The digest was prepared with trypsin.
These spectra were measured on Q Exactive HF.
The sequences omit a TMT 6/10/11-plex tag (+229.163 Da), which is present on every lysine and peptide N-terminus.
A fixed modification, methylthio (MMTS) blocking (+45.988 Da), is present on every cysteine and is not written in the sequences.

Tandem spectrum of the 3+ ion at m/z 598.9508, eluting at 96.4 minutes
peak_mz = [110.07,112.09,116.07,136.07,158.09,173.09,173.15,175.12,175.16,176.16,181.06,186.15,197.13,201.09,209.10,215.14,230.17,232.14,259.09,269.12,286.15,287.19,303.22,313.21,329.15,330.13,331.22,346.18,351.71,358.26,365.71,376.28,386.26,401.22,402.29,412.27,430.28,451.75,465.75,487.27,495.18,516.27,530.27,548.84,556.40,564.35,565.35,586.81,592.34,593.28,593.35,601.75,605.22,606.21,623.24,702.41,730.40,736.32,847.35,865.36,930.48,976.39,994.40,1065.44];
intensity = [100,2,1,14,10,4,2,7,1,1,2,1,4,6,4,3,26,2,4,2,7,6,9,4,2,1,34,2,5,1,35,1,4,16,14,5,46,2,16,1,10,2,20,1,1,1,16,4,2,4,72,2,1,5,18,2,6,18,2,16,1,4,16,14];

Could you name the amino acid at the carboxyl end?
Arginine, written R.

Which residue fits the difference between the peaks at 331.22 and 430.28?
The spacing of 99.06 matches valine (V), whose residue mass is 99.07.

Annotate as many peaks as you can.
175.12 y1, 232.14 y2, 346.18 y3, 495.18 y4, 623.24 y5, 736.32 y6, 865.36 y7, 994.40 y8, 1065.44 y9, 601.75 y10 2+, 331.22 b1, 430.28 b2, 593.35 b3, 730.40 b4, 365.71 b4 2+, 401.22 b5 2+, 930.48 b6, 465.75 b6 2+, 530.27 b7 2+, 586.81 b8 2+, 158.09 y1-NH3, 329.15 y3-NH3, 606.21 y5-NH3, 847.35 y7-H2O, 976.39 y8-H2O, 412.27 b2-H2O, 303.22 a1, 402.29 a2, 565.35 a3, 702.41 a4, 593.28 precursor-NH3 3+, 173.09 int AE-CO, 201.09 int AE, 209.10 int HA, 259.09 int EE, 330.13 int AEE, 110.07 Imm-H, 112.09 Imm-R-NH3, 136.07 Imm-Y, 230.17 cleaved tag

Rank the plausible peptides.
TVYHAEEIQCNGR
Reliability: very high
Also possible: none